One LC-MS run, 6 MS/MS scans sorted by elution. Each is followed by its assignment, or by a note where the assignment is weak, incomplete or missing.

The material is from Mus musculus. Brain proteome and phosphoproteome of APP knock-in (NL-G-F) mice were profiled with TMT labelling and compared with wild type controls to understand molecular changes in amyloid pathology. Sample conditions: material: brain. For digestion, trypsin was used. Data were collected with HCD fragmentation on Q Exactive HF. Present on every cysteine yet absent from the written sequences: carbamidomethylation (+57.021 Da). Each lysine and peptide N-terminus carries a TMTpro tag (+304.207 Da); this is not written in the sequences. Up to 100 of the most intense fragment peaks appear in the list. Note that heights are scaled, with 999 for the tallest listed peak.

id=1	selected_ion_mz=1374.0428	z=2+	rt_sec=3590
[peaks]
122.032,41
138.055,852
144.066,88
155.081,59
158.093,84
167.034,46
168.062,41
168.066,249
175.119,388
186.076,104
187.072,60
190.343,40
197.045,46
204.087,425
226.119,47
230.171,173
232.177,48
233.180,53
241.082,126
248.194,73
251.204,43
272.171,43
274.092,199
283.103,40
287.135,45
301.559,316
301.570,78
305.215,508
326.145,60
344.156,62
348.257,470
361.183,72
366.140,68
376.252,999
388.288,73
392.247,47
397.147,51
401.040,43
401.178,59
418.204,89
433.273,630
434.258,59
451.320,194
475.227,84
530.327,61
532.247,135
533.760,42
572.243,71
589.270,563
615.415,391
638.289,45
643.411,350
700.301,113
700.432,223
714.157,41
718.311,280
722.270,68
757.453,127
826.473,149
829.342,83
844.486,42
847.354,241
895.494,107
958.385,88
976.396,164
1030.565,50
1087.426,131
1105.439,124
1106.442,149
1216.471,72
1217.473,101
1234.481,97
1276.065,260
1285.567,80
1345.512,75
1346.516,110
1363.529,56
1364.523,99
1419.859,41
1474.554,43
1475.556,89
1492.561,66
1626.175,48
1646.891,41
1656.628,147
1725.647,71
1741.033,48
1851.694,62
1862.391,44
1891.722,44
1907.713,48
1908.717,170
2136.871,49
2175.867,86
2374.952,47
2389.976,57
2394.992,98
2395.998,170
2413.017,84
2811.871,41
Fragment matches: 175.119: y1 +R, 361.183: y3 +GE, 418.204: y4 +G, 475.227: y5 +G, 532.247: y6 +G, 589.270: y7 +G, 718.311: y8 +E, 847.354: y9 +E, 976.396: y10 +E, 1105.439: y11 +E, 1234.481: y12 +E, 1363.529: y13 +E, 1492.561: y14 +E, 376.252: b1 +A, 433.273: b2 +G, 530.327: b3 +P, 643.411: b4 +L, 700.432: b5 +G, 757.453: b6 +G, 844.486: b7 +S, 158.093: y1-NH3, 287.135: y2-NH3, 344.156: y3-NH3, 401.178: y4-NH3, 572.243: y7-NH3, 700.301: y8-H2O, 829.342: y9-H2O, 958.385: y10-H2O, 1087.426: y11-H2O, 1216.471: y12-H2O, 1345.512: y13-H2O, 1474.554: y14-H2O, 826.473: b7-H2O, 348.257: a1, 615.415: a4, 155.081: int(GP), 187.072: int(EG), 305.215: whole tag, 1106.442: y11 iso1, 1217.473: y12-H2O iso1, 1346.516: y13-H2O iso1, 1364.523: y13 iso1, 1475.556: y14-H2O iso1
Hits:
1. AGPLGGSS[+79.9663]Y[+79.9663]EEEEEEEGGGGGER with an M+1 precursor (prob. 80%)
2. AGPLGGS[+79.9663]S[+79.9663]YEEEEEEEGGGGGER with an M+1 precursor (prob. 10%)
3. AGPLGGS[+79.9663]SY[+79.9663]EEEEEEEGGGGGER with an M+1 precursor (prob. 5%)
Too few site-determining ions to place the modification firmly.
Protein match: Nectin-1 (Nectin1, Q9JKF6)

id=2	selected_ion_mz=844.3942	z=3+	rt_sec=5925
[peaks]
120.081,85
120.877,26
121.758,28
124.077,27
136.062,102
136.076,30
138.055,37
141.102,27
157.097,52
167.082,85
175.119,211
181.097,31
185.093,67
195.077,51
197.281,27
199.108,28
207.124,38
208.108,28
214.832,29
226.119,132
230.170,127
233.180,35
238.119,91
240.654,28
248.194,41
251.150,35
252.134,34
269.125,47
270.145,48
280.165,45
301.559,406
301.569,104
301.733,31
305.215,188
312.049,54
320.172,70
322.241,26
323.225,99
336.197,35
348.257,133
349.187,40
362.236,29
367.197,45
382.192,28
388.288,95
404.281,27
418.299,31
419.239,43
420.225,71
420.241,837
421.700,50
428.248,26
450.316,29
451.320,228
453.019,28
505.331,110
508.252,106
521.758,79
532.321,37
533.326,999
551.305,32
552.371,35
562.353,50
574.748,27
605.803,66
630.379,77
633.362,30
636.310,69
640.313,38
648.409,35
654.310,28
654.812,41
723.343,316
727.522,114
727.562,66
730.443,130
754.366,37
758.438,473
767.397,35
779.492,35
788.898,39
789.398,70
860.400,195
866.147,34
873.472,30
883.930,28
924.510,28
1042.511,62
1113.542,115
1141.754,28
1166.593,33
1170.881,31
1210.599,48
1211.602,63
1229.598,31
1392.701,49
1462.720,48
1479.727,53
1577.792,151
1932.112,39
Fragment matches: 175.119: y1 +R, 226.119: y3 2+ +FE, 508.252: y4 +G, 636.310: y5 +Q, 723.343: y6 +S, 860.400: y7 +H, 420.241: b1 +D, 533.326: b2 +L, 630.379: b3 +P, 758.438: b4 +Q, 421.700: y7-H2O 2+, 1042.511: y9-H3PO4, 521.758: y9-H3PO4 2+, 1113.542: y10-H3PO4, 1210.599: y11-H3PO4, 605.803: y11-H3PO4 2+, 924.510: b6-H2O, 505.331: a2, 730.443: a4, 157.097: int(PS-CO), 167.082: int(PS-H2O), 185.093: int(PS), 251.150: int(LH), 120.081: immonium F, 305.215: whole tag, 1211.602: y11-H3PO4 iso1
Hits:
1. DLPQPSLS[+79.9663]PAS[+79.9663]LHSQGFER with an M+1 precursor (prob. 75%)
2. DLPQPS[+79.9663]LSPAS[+79.9663]LHSQGFER with an M+1 precursor (prob. 20%)
Too few site-determining ions to place the modification firmly.
Protein match: Oxysterol-binding protein-related protein 8 (Osbpl8, B9EJ86)

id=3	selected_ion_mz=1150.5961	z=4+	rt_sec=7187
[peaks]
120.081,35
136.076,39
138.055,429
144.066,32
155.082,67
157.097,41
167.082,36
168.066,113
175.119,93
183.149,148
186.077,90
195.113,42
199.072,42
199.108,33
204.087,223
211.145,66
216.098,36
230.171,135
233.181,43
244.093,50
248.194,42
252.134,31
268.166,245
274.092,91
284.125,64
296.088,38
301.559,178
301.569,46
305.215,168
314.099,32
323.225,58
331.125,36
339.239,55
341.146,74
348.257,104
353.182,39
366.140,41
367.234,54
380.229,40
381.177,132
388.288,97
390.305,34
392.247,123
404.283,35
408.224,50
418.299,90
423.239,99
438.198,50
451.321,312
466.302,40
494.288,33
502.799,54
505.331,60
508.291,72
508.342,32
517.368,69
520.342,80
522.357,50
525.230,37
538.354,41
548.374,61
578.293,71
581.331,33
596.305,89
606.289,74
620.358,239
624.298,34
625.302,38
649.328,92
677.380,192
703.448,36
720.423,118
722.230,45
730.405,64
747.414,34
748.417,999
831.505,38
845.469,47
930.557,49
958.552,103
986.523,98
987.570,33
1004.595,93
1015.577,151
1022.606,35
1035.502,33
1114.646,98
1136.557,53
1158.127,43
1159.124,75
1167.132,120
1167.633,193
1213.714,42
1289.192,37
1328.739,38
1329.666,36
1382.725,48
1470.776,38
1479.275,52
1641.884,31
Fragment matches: 451.321: y1 +K, 392.247: b1 +S, 505.331: b2 +L, 620.358: b3 +D, 677.380: b4 +G, 748.417: b5 +A, 845.469: b6 +P, 958.552: b7 +I, 1015.577: b8 +G, 1114.646: b9 +V, 1213.714: b10 +V, 1328.739: b11 +D, 520.342: y2-H3PO4, 1004.595: y6-H3PO4, 502.799: y6-H3PO4 2+, 1167.132: y19-H3PO4 2+, 730.405: b5-H2O, 720.423: a5, 930.557: a7, 244.093: int(DGA), 252.134: int(PPG), 268.166: int(PIG), 284.125: int(PGE), 331.125: int(DQS), 341.146: int(DGAP), 367.234: int(PIGV), 381.177: int(PPGE), 408.224: int(PGPGV), 438.198: int(PPGEG), 466.302: int(PIGVV), 525.230: int(PPGEGS), 581.331: int(PIGVVD), 136.076: immonium Y, 305.215: whole tag, 1167.633: y19-H3PO4 2+ iso1
Hits:
1. SLDGAPIGVVDQSPPGEGSVPGPGVISYTTIQDGRRDS[+79.9663]K with an M+2 precursor (prob. 50%)
2. SLDGAPIGVVDQSPPGEGSVPGPGVIS[+79.9663]YTTIQDGRRDSK with an M+2 precursor (prob. 15%)
3. SLDGAPIGVVDQS[+79.9663]PPGEGSVPGPGVISYTTIQDGRRDSK with an M+2 precursor (prob. 10%)
4. SLDGAPIGVVDQSPPGEGSVPGPGVISYT[+79.9663]TIQDGRRDSK with an M+2 precursor (prob. 5%)
Too few site-determining ions to place the modification firmly.

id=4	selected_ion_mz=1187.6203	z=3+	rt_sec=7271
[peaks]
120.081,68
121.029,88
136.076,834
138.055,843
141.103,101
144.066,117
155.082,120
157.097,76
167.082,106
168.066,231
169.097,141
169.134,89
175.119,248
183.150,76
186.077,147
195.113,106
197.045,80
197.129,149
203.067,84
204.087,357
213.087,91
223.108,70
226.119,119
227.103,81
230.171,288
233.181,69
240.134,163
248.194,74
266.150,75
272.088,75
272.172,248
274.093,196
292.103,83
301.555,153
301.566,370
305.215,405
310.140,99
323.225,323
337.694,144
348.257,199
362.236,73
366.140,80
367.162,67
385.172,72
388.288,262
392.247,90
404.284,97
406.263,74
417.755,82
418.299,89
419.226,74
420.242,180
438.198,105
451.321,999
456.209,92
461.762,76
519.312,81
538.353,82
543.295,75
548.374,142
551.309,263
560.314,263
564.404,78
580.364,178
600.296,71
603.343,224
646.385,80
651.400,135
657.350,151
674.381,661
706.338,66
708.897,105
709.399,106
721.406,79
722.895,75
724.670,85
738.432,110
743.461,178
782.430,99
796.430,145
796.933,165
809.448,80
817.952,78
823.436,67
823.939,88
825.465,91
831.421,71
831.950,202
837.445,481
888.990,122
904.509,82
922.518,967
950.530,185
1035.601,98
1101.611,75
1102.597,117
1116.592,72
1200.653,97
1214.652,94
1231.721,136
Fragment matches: 451.321: y1 +K, 580.364: y2 +E, 651.400: y3 +A, 738.432: y4 +S, 825.465: y5 +S, 922.518: y6 +P, 461.762: y6 2+, 1035.601: y7 +I, 1231.721: y9 +PV, 600.296: b8 2+, 721.406: y4-NH3, 904.509: y6-H2O, 743.461: b4-H2O, 1101.611: b8-H3PO4, 551.309: b8-H3PO4 2+, 706.338: b10-H2O 2+, 722.895: b11-H3PO4 2+, 796.430: b12-H3PO4 2+, 831.950: b13-H3PO4 2+, 240.134: int(PAA), 385.172: int(ASEP), 456.209: int(PAASE), 120.081: immonium F, 305.215: whole tag, 796.933: b12-H3PO4 2+ iso1
Hits:
1. RRGSGS[+79.9663]VDETLFALPAASEPVIPSSAEK with an M+1 precursor (prob. 40%)
2. RRGS[+79.9663]GSVDETLFALPAASEPVIPSSAEK with an M+1 precursor (prob. 30%)
3. RRGSGSVDET[+79.9663]LFALPAASEPVIPSSAEK with an M+1 precursor (prob. 15%)
Too few site-determining ions to place the modification firmly.
Protein match: Reticulon-4 (Rtn4, Q99P72)

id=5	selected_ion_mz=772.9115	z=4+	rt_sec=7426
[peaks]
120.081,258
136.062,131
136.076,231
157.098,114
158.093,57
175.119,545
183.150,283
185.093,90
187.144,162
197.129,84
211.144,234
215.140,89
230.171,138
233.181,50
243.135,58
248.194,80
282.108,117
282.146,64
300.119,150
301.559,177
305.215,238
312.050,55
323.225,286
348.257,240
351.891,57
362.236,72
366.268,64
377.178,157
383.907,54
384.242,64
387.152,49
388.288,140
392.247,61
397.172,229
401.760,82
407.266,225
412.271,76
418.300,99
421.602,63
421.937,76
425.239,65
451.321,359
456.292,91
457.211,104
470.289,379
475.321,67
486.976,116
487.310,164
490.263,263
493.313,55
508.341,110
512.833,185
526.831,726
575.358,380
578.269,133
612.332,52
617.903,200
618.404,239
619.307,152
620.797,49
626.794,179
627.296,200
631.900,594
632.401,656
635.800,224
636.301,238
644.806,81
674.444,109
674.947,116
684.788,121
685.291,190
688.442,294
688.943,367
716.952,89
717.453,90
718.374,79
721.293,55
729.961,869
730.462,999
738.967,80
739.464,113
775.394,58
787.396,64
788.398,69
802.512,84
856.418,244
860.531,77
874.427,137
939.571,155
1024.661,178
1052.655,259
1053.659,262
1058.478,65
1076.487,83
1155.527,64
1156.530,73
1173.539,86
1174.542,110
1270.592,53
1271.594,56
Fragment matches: 175.119: y1 +R, 377.178: y3 +SD, 490.263: y4 +L, 619.307: y5 +E, 718.374: y6 +V, 684.788: y12 2+, 418.300: b1 +L, 802.512: b4 +RVE, 401.760: b4 2+, 939.571: b5 +H, 470.289: b5 2+, 1052.655: b6 +L, 526.831: b6 2+, 575.358: b7 2+ +P, 383.907: b7 3+, 631.900: b8 2+ +L, 421.602: b8 3+, 688.442: b9 2+ +L, 738.967: b10 2+ +T, 158.093: y1-NH3, 787.396: y7-H3PO4, 874.427: y8-H3PO4, 1076.487: y10-H3PO4, 1173.539: y11-H3PO4, 1270.592: y12-H3PO4, 635.800: y12-H3PO4 2+, 729.961: b10-H2O 2+, 1024.661: a6, 157.098: int(PS-CO), 183.150: int(LP-CO), 185.093: int(PS), 187.144: int(LT-CO), 197.129: int(LT-H2O), 211.144: int(LP), 215.140: int(LT), 243.135: int(IE), 282.108: int(PSD-H2O), 282.146: int(PPS), 300.119: int(PSD), 387.152: int(PSDS), 397.172: int(PPSD), 305.215: whole tag, 384.242: b7 3+ iso1, 421.937: b8 3+ iso1, 632.401: b8 2+ iso1, 636.301: y12-H3PO4 2+ iso1, 685.291: y12 2+ iso1, 688.943: b9 2+ iso1, 730.462: b10-H2O 2+ iso1, 739.464: b10 2+ iso1, 788.398: y7-H3PO4 iso1, 1053.659: b6 iso1, 1174.542: y11-H3PO4 iso1, 1271.594: y12-H3PO4 iso1
Hits:
1. LRVEHLPLLTIEPPSDSS[+79.9663]VELSDR with an M+2 precursor (prob. 80%)
2. LRVEHLPLLTIEPPSDS[+79.9663]SVELSDR with an M+2 precursor (prob. 15%)
Too few site-determining ions to place the modification firmly.
Protein match: IQ motif and SEC7 domain-containing protein 1 (Iqsec1, Q8R0S2)

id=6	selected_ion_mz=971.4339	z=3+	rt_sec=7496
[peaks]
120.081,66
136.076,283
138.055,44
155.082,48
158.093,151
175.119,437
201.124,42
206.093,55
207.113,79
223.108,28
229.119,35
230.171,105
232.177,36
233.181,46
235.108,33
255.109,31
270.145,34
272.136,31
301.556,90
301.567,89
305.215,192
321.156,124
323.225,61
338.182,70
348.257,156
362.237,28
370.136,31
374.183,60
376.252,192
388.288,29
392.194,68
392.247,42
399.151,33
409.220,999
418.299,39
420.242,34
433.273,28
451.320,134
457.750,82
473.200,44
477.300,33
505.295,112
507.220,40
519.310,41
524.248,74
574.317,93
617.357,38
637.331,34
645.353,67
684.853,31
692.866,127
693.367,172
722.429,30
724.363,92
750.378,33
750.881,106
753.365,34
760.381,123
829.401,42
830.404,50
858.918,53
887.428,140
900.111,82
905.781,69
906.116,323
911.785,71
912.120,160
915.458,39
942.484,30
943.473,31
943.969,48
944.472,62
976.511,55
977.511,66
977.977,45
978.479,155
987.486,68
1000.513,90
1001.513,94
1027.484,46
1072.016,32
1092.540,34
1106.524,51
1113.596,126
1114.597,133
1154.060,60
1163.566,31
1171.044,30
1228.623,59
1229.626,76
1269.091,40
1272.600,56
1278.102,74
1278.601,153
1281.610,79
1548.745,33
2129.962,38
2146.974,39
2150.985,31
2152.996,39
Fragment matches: 175.119: y1 +R, 338.182: y2 +Y, 409.220: y3 +A, 524.248: y4 +D, 637.331: y5 +I, 724.363: y6 +S, 887.428: y7 +Y, 1000.513: y8 +L, 1113.596: y9 +L, 1228.623: y10 +D, 692.866: y11 2+ +R, 750.378: y12 2+ +D, 943.473: y16 2+, 376.252: b1 +A, 505.295: b2 +E, 158.093: y1-NH3, 321.156: y2-NH3, 392.194: y3-NH3, 507.220: y4-NH3, 977.977: y17-H3PO4 2+, 574.317: b3-H3PO4, 645.353: b4-H3PO4, 760.381: b5-H3PO4, 348.257: a1, 477.300: a2, 201.124: int(SI), 207.113: int(AY-CO), 229.119: int(DL), 235.108: int(AY), 272.136: int(DR), 136.076: immonium Y, 305.215: whole tag, 693.367: y11 2+ iso1, 750.881: y12 2+ iso1, 943.969: y16 2+ iso1, 944.472: y16 2+ iso2, 978.479: y17-H3PO4 2+ iso1, 1001.513: y8 iso1, 1114.597: y9 iso1, 1229.626: y10 iso1
Hits:
1. AES[+79.9663]ADS[+79.9663]LGSEDRDLLYSIDAYR with an M+2 precursor (prob. 55%)
2. AES[+79.9663]ADSLGS[+79.9663]EDRDLLYSIDAYR with an M+2 precursor (prob. 40%)
Too few site-determining ions to place the modification firmly.
Protein match: Anillin (Anln, Q8K298)